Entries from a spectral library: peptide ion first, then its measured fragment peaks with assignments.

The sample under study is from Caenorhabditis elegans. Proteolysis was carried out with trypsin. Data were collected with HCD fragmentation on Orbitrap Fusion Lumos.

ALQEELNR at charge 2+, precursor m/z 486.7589
129.103 (48) 131.118 (18) 136.076 (185) 141.066 (19) 157.134 (558)(a2+)
158.093 (146)(y1-NH3+) 175.120 (179)(y1+) 178.235 (18) 178.251 (27) 183.076 (22)
185.129 (211)(b2+) 185.165 (18) 186.088 (144) 195.077 (27) 199.180 (27)
200.103 (49) 201.125 (24) 202.156 (22) 207.113 (398) 212.104 (45)
212.650 (20) 213.087 (56) 215.141 (20) 219.526 (20) 226.121 (47)
230.114 (42)(int. QE-CO) 232.141 (63) 235.108 (156) 240.099 (46)(int. QE-H2O) 241.083 (110)
242.151 (70)(int. LQ) 248.630 (28) 254.126 (21) 258.109 (82)(int. QE) 260.199 (22)
262.152 (92) 268.129 (26) 272.136 (71)(y2-NH3+) 285.157 (167) 288.203 (80)
289.163 (208)(y2+) 293.189 (21) 303.261 (17) 313.188 (45)(b3+) 347.169 (47)
354.167 (20) 359.663 (24) 370.128 (51) 376.689 (51) 385.220 (42)(y3-NH3+)
385.695 (544)(y6-H2O++) 391.196 (56) 394.699 (55)(y6++) 402.248 (283)(y3+) 418.207 (46)
446.237 (126) 451.241 (31)(y7++) 456.230 (30) 457.240 (22) 472.663 (23)
477.757 (99)(parent-H2O++) 478.265 (25) 513.278 (43)(y4-H2O+) 514.269 (22)(y4-NH3+) 521.239 (22)
531.290 (442)(y4+) 538.264 (223) 547.168 (21) 547.249 (108) 556.312 (26)
557.272 (26) 575.280 (235) 585.365 (45) 602.326 (103) 642.322 (69)(y5-H2O+)
643.313 (49)(y5-NH3+) 648.322 (20) 649.297 (79) 653.331 (25) 660.332 (847)(y5+)
666.323 (164) 671.336 (114) 676.291 (32) 685.387 (70) 688.363 (508)
698.392 (43) 702.315 (29) 715.411 (78) 737.357 (539) 753.353 (39)
754.335 (33) 770.380 (204)(y6-H2O+) 771.366 (396)(y6-NH3+) 784.423 (24) 787.430 (288)
788.391 (999)(y6+) 858.481 (27) 868.454 (75) 900.435 (23) 901.461 (24)
Assignment confidence: 0.99

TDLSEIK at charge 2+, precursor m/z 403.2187
111.612 (12) 119.049 (22) 120.081 (112) 127.051 (32) 128.071 (19)
129.066 (178) 129.103 (220)(y1-H2O+) 130.087 (151)(y1-NH3+) 136.076 (687) 145.061 (42)
145.098 (121) 147.045 (20) 147.113 (370)(y1+) 153.066 (42) 158.093 (20)
171.060 (26) 171.077 (598) 173.056 (81) 173.129 (26)(int. LS-CO) 175.120 (93)
178.236 (13) 178.251 (25) 183.114 (128)(int. LS-H2O) 186.088 (15) 189.088 (595)(a2+)
197.129 (28) 199.072 (121)(b2-H2O+) 200.140 (21) 201.124 (328)(int. LS) 201.144 (23)
215.140 (44)(int. EI-CO) 217.083 (896)(b2+) 218.151 (152) 226.122 (18) 229.119 (140)(int. DL)
233.093 (27) 242.187 (89)(y2-H2O+) 243.135 (34)(int. EI) 244.167 (15) 250.121 (26)
260.172 (15) 260.198 (826)(y2+) 260.230 (21) 266.152 (17) 270.146 (23)
278.115 (136) 280.130 (22) 283.145 (276) 284.158 (58) 288.205 (162)
298.142 (103)(int. DLS-H2O) 302.173 (33)(a3+) 307.144 (27) 311.140 (72) 312.157 (487)(b3-H2O+)
315.168 (75) 316.152 (67)(int. DLS) 330.168 (461)(b3+) 332.194 (145) 340.151 (33)
349.153 (35) 371.231 (212)(y3-H2O+) 381.178 (30) 389.242 (115)(y3+) 394.218 (22)(parent-H2O++)
397.192 (16) 397.247 (19) 399.190 (48)(b4-H2O+) 409.173 (45) 415.257 (75)
417.200 (31)(b4+) 420.997 (44) 425.184 (84) 427.184 (258) 443.253 (60)(int. LSEI)
445.195 (181)(int. DLSE) 458.267 (29)(y4-H2O+) 460.225 (18) 462.265 (24) 476.274 (742)(y4+)
478.234 (36) 486.249 (17) 495.258 (264) 510.227 (15) 528.236 (19)(b5-H2O+)
529.347 (54) 530.286 (22) 571.346 (95)(y5-H2O+) 577.301 (52) 589.358 (999)(y5+)
590.455 (21) 613.308 (19) 626.360 (17) 642.327 (205) 643.406 (25)
686.374 (112)(y6-H2O+) 687.367 (57) 691.351 (25) 704.268 (13) 704.384 (648)(y6+)
Assignment confidence: 0.99

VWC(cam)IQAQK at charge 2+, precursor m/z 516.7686
120.081 (46) 127.087 (205) 129.102 (107)(y1-H2O+) 130.086 (30)(y1-NH3+) 132.081 (40)
133.043 (47)(imm C(cam)) 141.066 (133) 147.113 (111)(y1+) 157.098 (29) 157.133 (32)
159.077 (267) 159.092 (85)(imm W) 159.113 (104) 169.134 (43) 175.120 (58)
185.165 (34) 187.071 (346) 187.088 (114) 187.107 (39) 187.144 (44)
197.129 (40) 199.071 (45) 201.088 (41) 204.135 (198) 215.139 (39)
217.083 (29) 226.120 (35) 229.119 (29) 240.134 (50) 242.149 (34)
246.127 (39) 249.123 (38) 256.093 (39) 257.160 (29)(y2-H2O+) 258.145 (91)(y2-NH3+)
258.161 (178)(a2+) 268.094 (58) 275.173 (33)(y2+) 286.103 (34) 286.156 (200)(b2+)
288.205 (93) 296.088 (37) 311.176 (31) 313.117 (38) 319.162 (254)
328.161 (38)(int. QAQ) 339.206 (30) 341.183 (42) 346.210 (124)(y3+) 369.141 (47)
370.692 (31) 380.726 (121) 385.211 (34) 398.205 (42) 402.185 (82)(int. C(cam)IQ)
408.189 (30) 414.233 (76) 416.216 (71) 426.200 (39) 427.211 (32)
432.248 (74) 443.141 (42) 444.211 (58) 446.184 (43)(b3+) 450.217 (32)
454.230 (33) 456.260 (33)(y4-H2O+) 457.245 (68)(y4-NH3+) 458.724 (112)(y7-NH3++) 467.238 (69)(y7++)
473.218 (67)(int. C(cam)IQA) 474.269 (118)(y4+) 489.269 (599) 489.344 (38) 498.186 (71)
498.266 (42) 507.269 (44) 551.285 (44) 570.323 (31)(y5-NH3+) 587.354 (215)(y5+)
588.339 (533) 591.311 (32) 601.277 (53) 643.321 (35) 662.392 (44)
663.394 (110) 673.387 (32) 701.422 (90) 717.406 (39) 730.360 (82)(y6-NH3+)
747.384 (999)(y6+) 753.796 (29) 758.442 (227) 760.445 (164) 772.454 (34)
819.394 (36) 828.450 (30) 845.476 (418) 931.452 (46) 933.461 (185)(y7+)
Assignment confidence: 0.99

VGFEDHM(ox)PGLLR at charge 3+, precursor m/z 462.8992
110.072 (104)(imm H) 120.081 (397)(imm F) 129.103 (347)(a2+) 130.087 (85) 131.913 (54)
136.076 (180) 147.113 (175) 148.061 (92) 148.073 (106) 157.098 (143)(b2+)
163.257 (58) 171.114 (65) 173.129 (123) 175.120 (475)(y1+) 177.103 (176)
178.243 (95) 180.090 (61) 182.044 (67) 183.113 (77) 183.150 (196)
185.166 (176) 198.935 (64) 199.182 (69) 200.140 (73) 201.124 (97)
205.097 (106) 211.146 (104) 221.104 (82) 233.168 (81) 234.145 (98)
246.183 (113) 249.099 (198) 249.126 (85) 274.189 (316) 288.207 (87)(y2+)
324.150 (136) 359.031 (120) 360.031 (415) 378.143 (176) 388.238 (181)(y7-CH4SO++)
397.212 (85) 408.184 (71) 418.266 (79) 420.236 (113)(y7++) 430.093 (279)
430.218 (166) 457.242 (135) 477.749 (127)(y8++) 501.274 (87) 510.276 (79)
511.271 (101) 512.285 (110) 542.272 (105)(y9++) 555.365 (999)(y5+) 583.803 (98)
586.232 (158) 608.344 (134) 612.317 (479)(y11-CH4SO++) 625.373 (138) 638.404 (333)(y6-CH4SO+)
644.317 (225)(y11++) 644.820 (453) 669.253 (123) 702.401 (209)(y6+) 714.298 (306)
733.259 (97) 739.397 (83) 769.487 (83) 811.421 (123) 827.385 (151)
872.441 (285) 902.468 (105) 1019.542 (86)(y9-CH4SO+)
Assignment confidence: 0.99

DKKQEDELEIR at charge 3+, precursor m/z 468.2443
115.086 (95) 129.102 (332) 129.670 (90) 175.120 (318)(y1+) 178.246 (241)
209.092 (118) 226.120 (217)(b2-H2O+) 268.519 (103) 288.204 (999)(y2+) 315.165 (128)(b5++)
363.676 (141)(b6-H2O++) 372.680 (179)(b6++) 399.237 (214)(y3-H2O+) 417.248 (987)(y3+) 423.209 (129)
444.147 (113) 453.233 (128) 462.571 (144)(parent-NH3+++) 530.333 (972)(y4+) 580.303 (202)(y9++)
641.364 (257)(y5-H2O+) 659.376 (500)(y5+) 663.857 (119) 774.400 (266)(y6+) 873.397 (181)(b7+)
Assignment confidence: 0.99